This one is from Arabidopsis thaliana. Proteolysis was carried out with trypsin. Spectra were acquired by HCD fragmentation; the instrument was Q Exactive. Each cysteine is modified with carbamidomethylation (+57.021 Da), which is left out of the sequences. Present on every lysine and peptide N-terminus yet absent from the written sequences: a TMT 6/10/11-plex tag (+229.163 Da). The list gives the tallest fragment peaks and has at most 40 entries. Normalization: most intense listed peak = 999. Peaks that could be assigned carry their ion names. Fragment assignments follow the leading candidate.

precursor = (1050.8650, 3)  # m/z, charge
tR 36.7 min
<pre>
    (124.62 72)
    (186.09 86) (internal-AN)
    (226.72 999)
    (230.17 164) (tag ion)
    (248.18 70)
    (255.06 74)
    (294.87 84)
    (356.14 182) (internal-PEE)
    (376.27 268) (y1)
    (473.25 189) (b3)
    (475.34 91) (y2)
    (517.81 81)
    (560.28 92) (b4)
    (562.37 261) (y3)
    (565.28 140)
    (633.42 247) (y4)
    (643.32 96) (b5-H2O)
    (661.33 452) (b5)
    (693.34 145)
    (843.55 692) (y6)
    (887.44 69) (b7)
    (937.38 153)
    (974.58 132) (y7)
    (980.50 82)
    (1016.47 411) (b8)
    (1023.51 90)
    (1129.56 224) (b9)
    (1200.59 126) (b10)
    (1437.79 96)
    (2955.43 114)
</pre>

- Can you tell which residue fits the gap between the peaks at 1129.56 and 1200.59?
  The spacing comes out at 71.03. That corresponds to alanine (A), residue mass 71.04.

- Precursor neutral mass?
  Taking the proton mass 1.00728 off the m/z and then multiplying by 3 gives 3149.573 Da.

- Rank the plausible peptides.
  * AGDSTPEELANATQVQGDYMPIASVK - very high

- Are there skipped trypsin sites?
  No site was missed.